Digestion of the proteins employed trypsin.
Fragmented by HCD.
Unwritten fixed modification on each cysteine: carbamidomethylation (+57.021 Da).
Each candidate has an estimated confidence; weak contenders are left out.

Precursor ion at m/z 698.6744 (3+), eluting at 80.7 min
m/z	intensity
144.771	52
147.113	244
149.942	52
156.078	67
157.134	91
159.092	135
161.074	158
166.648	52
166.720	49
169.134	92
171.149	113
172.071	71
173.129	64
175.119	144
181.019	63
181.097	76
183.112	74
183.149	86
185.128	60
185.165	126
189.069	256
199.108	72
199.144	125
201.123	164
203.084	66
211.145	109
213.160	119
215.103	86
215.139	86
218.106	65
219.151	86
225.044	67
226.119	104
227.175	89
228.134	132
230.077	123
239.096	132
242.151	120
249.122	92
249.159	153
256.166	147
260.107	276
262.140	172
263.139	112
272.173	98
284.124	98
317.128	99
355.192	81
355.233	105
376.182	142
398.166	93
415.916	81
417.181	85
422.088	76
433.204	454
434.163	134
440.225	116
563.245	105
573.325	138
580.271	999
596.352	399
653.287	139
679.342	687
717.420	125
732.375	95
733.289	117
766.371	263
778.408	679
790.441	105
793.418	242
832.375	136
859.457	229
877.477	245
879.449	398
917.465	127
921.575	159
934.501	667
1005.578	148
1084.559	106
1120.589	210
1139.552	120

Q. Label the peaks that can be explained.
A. y1 at 147.113; a2 at 161.074; internal VV-CO at 171.149; internal GN at 172.071; b2 at 189.069; internal VV at 199.144; internal MA at 203.084; internal DV at 215.103; internal NL at 228.134; internal DN at 230.077; internal VGV at 256.166; b3 at 260.107; y2 at 262.140; internal AMN at 317.128; internal VGVV at 355.233; y3 at 376.182; y4 at 433.204; y5-NH3 at 563.245; y5 at 580.271; y6 at 679.342; y7 at 778.408; b8 at 832.375; y8 at 877.477; y9-NH3 at 917.465; y9 at 934.501

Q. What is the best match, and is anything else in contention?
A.
1. GMAMNLDVDNVGVVVFGNDK | 0.99

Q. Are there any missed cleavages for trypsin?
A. None present.

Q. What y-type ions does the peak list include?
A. y1, y2, y3, y4, y5, y6, y7, y8 and y9.